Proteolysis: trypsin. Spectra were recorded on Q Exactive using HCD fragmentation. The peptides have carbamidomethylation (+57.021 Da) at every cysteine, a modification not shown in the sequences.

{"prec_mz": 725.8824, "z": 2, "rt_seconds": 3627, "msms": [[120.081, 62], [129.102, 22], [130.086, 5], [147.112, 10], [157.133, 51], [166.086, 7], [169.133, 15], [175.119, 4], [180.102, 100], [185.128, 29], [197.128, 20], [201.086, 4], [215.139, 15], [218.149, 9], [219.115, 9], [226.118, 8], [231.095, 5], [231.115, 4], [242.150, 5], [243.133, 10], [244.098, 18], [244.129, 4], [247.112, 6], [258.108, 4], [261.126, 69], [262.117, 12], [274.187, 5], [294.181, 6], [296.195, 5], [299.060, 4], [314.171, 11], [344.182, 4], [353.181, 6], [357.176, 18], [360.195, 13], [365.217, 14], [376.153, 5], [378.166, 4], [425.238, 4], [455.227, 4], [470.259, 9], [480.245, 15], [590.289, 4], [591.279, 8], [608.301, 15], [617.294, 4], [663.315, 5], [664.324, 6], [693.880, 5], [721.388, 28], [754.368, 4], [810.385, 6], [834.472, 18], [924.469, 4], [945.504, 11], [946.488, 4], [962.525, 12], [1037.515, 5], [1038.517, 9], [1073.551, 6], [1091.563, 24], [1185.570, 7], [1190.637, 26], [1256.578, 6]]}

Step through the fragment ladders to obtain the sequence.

The precursor sits at m/z 725.8824 with charge 2+, so the neutral mass is 1449.750 Da.

With water plus a proton (19.018) as the starting point, the y ladder from the C-terminus reads:
y1 147.112: +128.094 = K
y2 218.149: +71.037 = A
y3 365.217: +147.068 = F
y4 480.245: +115.028 = D
y5 608.301: +128.056 = Q
y6 721.388: +113.087 = L/I
y7 834.472: +113.084 = L/I
y8 962.525: +128.053 = Q
y9 1091.563: +129.038 = E
y10 1190.637: +99.074 = V
How far from the last y ion to MH+? 260.12 = possibly L/I + M(+15.99), or P + Y

b ions in order from the N-terminus, measured from a proton (1.007):
b2 261.126: +260.119 = possibly L/I + M(+15.99), or P + Y
b3 360.195: +99.069 = V
b5 617.294: +257.099 = possibly A + W, or C(+57.02) + P, or E + Q

The steps fix (260.119 Da)VEQLLQDFAK, where a mass stands for residues that they leave open. L stands for leucine or isoleucine, which have the same mass.

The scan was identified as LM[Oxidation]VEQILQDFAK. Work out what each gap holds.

LM[Oxidation] accounts for the 260.119 gap (calc. 260.119).
The whole peptide comes to 1449.754 Da, against 1449.750 measured.

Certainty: high, 99%
Ion assignments:
| m/z | ion |
|---|---|
| 120.081 | immonium F |
| 129.102 | y1-H2O |
| 130.086 | y1-NH3 |
| 147.112 | y1 |
| 197.128 | b2-CH4SO |
| 218.149 | y2 |
| 219.115 | internal-M[Oxidation]V-CO |
| 242.150 | internal-QI |
| 247.112 | internal-M[Oxidation]V |
| 258.108 | internal-EQ |
| 261.126 | b2 |
| 296.195 | b3-CH4SO |
| 357.176 | internal-VEQ |
| 360.195 | b3 |
| 365.217 | y3 |
| 376.153 | internal-M[Oxidation]VE |
| 425.238 | b4-CH4SO |
| 470.259 | internal-VEQI |
| 480.245 | y4 |
| 590.289 | y5-H2O |
| 591.279 | y5-NH3 |
| 608.301 | y5 |
| 617.294 | b5 |
| 693.880 | p-CH4SO 2+ |
| 721.388 | y6 |
| 834.472 | y7 |
| 945.504 | y8-NH3 |
| 962.525 | y8 |
| 1073.551 | y9-H2O |
| 1091.563 | y9 |
| 1190.637 | y10 |